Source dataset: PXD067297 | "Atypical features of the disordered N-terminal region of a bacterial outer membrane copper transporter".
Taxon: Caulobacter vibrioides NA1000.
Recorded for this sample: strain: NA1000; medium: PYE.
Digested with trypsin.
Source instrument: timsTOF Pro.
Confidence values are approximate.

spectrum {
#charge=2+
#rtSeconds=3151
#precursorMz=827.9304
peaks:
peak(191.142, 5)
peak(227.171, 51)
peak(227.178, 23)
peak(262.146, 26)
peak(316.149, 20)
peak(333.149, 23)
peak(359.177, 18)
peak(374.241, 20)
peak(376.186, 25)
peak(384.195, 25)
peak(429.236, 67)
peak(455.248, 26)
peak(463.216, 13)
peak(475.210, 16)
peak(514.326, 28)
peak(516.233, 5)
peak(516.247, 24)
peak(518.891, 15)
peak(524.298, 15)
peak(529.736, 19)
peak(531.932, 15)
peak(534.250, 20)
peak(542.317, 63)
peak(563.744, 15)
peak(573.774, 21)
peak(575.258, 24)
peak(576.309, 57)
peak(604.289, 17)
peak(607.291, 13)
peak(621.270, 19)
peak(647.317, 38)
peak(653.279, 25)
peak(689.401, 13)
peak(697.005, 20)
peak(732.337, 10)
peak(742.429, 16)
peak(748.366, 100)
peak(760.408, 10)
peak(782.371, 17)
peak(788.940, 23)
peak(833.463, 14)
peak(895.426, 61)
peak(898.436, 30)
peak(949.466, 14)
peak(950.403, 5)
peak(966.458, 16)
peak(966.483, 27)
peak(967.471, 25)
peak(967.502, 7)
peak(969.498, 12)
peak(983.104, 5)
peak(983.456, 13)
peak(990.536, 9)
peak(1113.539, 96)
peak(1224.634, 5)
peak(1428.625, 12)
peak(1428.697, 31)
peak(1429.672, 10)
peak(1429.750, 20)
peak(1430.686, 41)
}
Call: IISDIFAFTSANMPK [0.99]
Mods: none
Calculated mass: 1653.8436 Da
Error: +1.6 ppm
Share of listed intensity explained: 42%
Bond coverage: 7 of 14
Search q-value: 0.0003
Source protein: Methylmalonyl-CoA mutase (CCNA_02459, A0A0H3C9U4)
Taxon: Caulobacter vibrioides
Observed mass: 1653.846 Da
Order taken from the database: S3-D4, S10-K15
Fragment assignments: 227.178 [b2] | 316.149 [int(ISD)] | 376.186 [int(DIF)] | 429.236 [b4] | 463.216 [int(SDIF)] | 514.326 [a5] | 524.298 [b5-H2O] | 542.317 [b5] | 647.317 [y6] | 748.366 [y7] | 895.426 [y8] | 966.483 [y9] | 990.536 [b9-H2O] | 1113.539 [y10] | 1428.697 [y13]